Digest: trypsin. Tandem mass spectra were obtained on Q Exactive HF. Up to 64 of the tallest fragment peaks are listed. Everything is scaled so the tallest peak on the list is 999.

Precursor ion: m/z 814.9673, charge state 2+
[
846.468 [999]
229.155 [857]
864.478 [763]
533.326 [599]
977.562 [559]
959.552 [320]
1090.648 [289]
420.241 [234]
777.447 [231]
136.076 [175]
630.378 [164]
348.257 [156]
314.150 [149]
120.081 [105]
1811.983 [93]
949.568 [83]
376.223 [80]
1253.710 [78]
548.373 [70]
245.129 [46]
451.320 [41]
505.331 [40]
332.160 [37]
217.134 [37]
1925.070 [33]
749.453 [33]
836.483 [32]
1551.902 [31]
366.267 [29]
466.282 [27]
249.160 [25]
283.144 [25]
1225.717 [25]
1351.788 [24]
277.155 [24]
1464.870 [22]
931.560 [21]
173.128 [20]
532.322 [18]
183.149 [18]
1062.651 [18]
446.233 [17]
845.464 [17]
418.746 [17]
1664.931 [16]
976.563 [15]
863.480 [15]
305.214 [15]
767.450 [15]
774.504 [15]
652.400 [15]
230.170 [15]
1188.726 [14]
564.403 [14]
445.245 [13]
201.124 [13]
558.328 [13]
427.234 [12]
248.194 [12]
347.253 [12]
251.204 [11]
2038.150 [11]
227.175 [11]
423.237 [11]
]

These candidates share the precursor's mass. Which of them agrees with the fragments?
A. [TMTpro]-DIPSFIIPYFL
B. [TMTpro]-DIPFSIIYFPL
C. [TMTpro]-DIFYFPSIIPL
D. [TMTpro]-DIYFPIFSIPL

B: [TMTpro]-DIPFSIIYFPL.

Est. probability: 0.99
Fragment assignments:
229.155 y2
376.223 y3
420.241 b1
533.326 b2
630.378 b3
777.447 b4
864.478 b5
977.562 b6
1090.648 b7
1253.710 b8
846.468 b5-H2O
959.552 b6-H2O
505.331 a2
749.453 a4
836.483 a5
949.568 a6
1062.651 a7
1225.717 a8
173.128 SI-CO internal
201.124 SI internal
217.134 PF-CO internal
227.175 II internal
245.129 PF internal
249.160 IY-CO internal
277.155 IY internal
314.150 PFS-H2O internal
332.160 PFS internal
445.245 IPFS internal
558.328 PFSII internal
120.081 imm F
136.076 imm Y
305.214 intact tag